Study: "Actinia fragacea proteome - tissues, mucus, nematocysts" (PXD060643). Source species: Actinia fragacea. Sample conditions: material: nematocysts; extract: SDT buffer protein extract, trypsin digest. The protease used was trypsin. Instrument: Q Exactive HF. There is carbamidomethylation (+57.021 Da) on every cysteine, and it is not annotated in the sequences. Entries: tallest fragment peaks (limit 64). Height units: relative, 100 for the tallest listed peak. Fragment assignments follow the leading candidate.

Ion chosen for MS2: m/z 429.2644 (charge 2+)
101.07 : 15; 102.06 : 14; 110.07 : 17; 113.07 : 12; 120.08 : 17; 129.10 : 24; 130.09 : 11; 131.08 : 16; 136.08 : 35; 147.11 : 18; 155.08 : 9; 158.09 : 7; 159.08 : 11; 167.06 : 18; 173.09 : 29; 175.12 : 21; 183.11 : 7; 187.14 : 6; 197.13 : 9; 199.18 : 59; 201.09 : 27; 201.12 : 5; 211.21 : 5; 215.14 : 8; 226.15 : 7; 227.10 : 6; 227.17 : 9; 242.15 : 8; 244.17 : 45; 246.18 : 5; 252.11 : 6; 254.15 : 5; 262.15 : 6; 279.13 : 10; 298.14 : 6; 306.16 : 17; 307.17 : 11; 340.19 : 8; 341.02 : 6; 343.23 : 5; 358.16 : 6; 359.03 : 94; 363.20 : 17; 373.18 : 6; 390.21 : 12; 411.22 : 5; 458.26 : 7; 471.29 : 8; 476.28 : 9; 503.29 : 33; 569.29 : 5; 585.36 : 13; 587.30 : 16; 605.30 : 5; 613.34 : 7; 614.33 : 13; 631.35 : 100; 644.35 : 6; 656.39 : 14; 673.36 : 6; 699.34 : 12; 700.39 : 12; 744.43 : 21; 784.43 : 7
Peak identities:
175.12 y(1)
262.15 y(2)
390.21 y(3)
503.29 y(4)
631.35 y(5)
744.43 y(6)
227.17 b(2)
158.09 y(1)-NH3
373.18 y(3)-NH3
613.34 y(5)-H2O
614.33 y(5)-NH3
307.17 y(5)-H2O++
199.18 a(2)
101.07 Q immonium
Sequence: IIQIQSR
Conf.: very high, 99%
Molecular formula: C37H68N12O11
Theoretical neutral mass: 856.5131 Da
Error: +1.4 ppm
Intensity explained: 32%
Bonds covered: 6 of 6
Protein: CDK5 regulatory subunit-associated protein 3-like (LOC116293494, A0A6P8HP18)
Order taken from the database: none